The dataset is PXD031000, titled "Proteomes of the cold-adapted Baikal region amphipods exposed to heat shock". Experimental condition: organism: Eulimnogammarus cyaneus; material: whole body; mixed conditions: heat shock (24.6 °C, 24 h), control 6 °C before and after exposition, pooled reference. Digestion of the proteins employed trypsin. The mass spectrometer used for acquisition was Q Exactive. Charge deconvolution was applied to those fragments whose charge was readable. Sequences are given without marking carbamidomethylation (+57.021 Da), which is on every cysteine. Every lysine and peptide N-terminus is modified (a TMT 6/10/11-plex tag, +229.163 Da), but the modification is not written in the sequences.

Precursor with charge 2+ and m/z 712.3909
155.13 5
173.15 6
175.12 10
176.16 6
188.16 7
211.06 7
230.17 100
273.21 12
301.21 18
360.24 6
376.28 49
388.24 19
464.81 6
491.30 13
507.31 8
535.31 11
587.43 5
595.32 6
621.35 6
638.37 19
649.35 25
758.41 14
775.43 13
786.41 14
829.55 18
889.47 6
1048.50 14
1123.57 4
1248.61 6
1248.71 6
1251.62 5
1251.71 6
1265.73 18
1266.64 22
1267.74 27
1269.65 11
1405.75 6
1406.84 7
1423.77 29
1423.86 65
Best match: ASFNHFDK
Estimated confidence: near certain
Alternatives: none in contention
PTMs: only the fixed ones; Molecular formula: C60[13C]8H100N14[15N]2O17; Calculated mass: 1422.7661 Da; Intensity explained: 60%; Observed mass: 1422.767 Da; Order not fixed by the main ion series: none
Peak annotations:
155.13 5 unassigned
173.15 6 unassigned
175.12 10 unassigned
176.16 6 unassigned
188.16 7 unassigned
211.06 7 unassigned
230.17 100 whole tag
273.21 12 a1
301.21 18 b1
360.24 6 a2
376.28 49 y1
388.24 19 b2
464.81 6 unassigned
491.30 13 y2
507.31 8 a3
535.31 11 b3
587.43 5 unassigned
595.32 6 unassigned
621.35 6 a4
638.37 19 y3
649.35 25 b4
758.41 14 a5
775.43 13 y4
786.41 14 b5
829.55 18 unassigned
889.47 6 y5
1048.50 14 b7
1123.57 4 y7
1248.61 6 unassigned
1248.71 6 unassigned
1251.62 5 unassigned
1251.71 6 unassigned
1265.73 18 unassigned
1266.64 22 unassigned
1267.74 27 unassigned
1269.65 11 unassigned
1405.75 6 unassigned
1406.84 7 unassigned
1423.77 29 precursor
1423.86 65 unassigned